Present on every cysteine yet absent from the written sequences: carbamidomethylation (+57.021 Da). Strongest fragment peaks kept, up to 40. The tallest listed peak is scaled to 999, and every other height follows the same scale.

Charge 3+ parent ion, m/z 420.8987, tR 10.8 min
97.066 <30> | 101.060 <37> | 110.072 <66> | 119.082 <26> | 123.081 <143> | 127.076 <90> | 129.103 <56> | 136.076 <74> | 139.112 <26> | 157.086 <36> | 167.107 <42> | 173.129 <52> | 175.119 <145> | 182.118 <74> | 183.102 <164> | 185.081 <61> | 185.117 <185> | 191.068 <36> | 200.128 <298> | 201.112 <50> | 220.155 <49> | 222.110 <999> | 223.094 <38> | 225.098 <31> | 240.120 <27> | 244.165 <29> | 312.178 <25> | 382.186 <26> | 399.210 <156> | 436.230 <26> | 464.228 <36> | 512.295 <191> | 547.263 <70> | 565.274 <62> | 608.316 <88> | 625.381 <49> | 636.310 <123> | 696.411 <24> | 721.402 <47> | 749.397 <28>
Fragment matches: y1 (175.119); y2 (312.178); y3 (399.210); y4 (512.295); y5 (625.381); y6 (696.411); b4 (464.228); b5 (565.274); b6 (636.310); b7 (749.397); y3-NH3 (382.186); b5-H2O (547.263); a4 (436.230); a6 (608.316); a7 (721.402); immonium H (110.072); immonium Y (136.076)
Peptide: RSGYTAIISHR 99%
Monoisotopic mass: 1259.6735 Da; Bonds covered: 7 of 10; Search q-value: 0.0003; Protein's organism: Nitrospira moscoviensis

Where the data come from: The biological material was derived from Nitrospira moscoviensis. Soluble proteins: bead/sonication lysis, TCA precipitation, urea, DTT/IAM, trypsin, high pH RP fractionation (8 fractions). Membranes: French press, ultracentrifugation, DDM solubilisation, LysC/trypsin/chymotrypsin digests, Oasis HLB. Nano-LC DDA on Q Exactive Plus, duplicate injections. The sample: strain: M-1; genome: NZ_CP011801.1; material: cells; medium: NOB mineral salts medium with nitrite; setting: membrane bioreactor, steady state; extract: membrane protein fraction (DDM solubilised). The enzyme used for digestion was trypsin.